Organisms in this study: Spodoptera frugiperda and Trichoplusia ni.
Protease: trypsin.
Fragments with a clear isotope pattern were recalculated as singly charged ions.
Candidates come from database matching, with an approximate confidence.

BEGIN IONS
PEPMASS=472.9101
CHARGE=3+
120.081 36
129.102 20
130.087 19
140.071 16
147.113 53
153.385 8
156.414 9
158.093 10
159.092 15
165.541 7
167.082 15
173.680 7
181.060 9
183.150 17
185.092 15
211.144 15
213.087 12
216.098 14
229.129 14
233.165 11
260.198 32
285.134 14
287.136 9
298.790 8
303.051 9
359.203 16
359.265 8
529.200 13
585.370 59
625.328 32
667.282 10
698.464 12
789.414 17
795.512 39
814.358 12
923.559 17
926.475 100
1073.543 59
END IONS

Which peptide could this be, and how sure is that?
ETLFHEDWVIK (prob. 99%)

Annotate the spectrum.
926.475 → y7
1073.543 → y8
147.113 → y1
120.081 → Imm-F
260.198 → y2
129.102 → y1-H2O
130.087 → y1-NH3
789.414 → y6
159.092 → Imm-W
285.134 → int. FH
213.087 → b2-H2O
359.265 → y3

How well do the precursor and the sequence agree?
0.0 ppm, based on a calculated m/z of 472.9101.

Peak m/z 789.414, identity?
m/z 789.414 corresponds to y6, i.e. the last 6 residues (EDWVIK), charge 1+.

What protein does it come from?
SFRICE_005598 (SFRICE_005598, A0A2H1V7Z6, Spodoptera frugiperda), residues 415 to 425 (shared; other genes: 3).

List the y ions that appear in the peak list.
y1, y2, y3, y6, y7 and y8.